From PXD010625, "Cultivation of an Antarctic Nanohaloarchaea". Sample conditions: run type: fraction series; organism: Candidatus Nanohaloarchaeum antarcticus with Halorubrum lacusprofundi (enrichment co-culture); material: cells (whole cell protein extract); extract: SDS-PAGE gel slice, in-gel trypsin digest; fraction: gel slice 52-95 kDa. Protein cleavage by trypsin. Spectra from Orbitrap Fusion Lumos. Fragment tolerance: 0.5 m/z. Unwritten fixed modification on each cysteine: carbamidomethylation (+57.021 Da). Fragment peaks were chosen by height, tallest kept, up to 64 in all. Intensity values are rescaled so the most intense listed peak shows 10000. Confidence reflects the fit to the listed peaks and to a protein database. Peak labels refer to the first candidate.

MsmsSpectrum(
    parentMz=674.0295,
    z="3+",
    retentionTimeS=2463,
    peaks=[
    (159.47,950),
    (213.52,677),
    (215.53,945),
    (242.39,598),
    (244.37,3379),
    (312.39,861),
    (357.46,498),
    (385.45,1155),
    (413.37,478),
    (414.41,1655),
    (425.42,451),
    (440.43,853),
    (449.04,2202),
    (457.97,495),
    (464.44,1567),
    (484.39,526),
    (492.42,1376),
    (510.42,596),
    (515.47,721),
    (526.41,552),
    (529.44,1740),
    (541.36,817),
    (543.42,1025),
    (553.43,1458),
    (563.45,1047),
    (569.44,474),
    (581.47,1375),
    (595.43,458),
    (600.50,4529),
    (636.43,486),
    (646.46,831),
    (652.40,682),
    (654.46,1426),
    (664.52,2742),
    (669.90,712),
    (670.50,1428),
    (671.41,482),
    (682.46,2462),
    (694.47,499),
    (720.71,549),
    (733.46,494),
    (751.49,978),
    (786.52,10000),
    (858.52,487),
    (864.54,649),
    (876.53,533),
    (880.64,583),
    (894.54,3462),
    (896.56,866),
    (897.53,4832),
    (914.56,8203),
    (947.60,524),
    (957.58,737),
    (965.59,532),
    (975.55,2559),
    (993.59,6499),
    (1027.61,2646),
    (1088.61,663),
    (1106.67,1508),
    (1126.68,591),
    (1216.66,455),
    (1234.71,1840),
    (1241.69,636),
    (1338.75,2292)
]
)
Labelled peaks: 244.37 [y2] | 357.46 [y3] | 414.41 [y4] | 529.44 [y5] | 600.50 [y6] | 786.52 [y7] | 914.56 [y8] | 457.97 [y8++] | 1027.61 [y9] | 1126.68 [y10] | 1241.69 [y11] | 1338.75 [y12] | 669.90 [y12++] | 720.71 [y13++] | 510.42 [b5] | 581.47 [b6] | 682.46 [b7] | 894.54 [b9] | 993.59 [b10] | 1106.67 [b11] | 1234.71 [b12] | 896.56 [y8-H2O] | 897.53 [y8-NH3] | 492.42 [b5-H2O] | 563.45 [b6-H2O] | 664.52 [b7-H2O] | 876.53 [b9-H2O] | 975.55 [b10-H2O] | 1088.61 [b11-H2O] | 1216.66 [b12-H2O] | 553.43 [a6] | 654.46 [a7] | 751.49 [a8]
Peptide candidates:
1) EIGPIATPDVIQWADGLPK | 0.99
Chemical formula: C93H146N22O28; Matched intensity: 76%; Bonds covered: 13 of 18; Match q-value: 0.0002; Order not shown by the fragments: E1-I5, P18-K19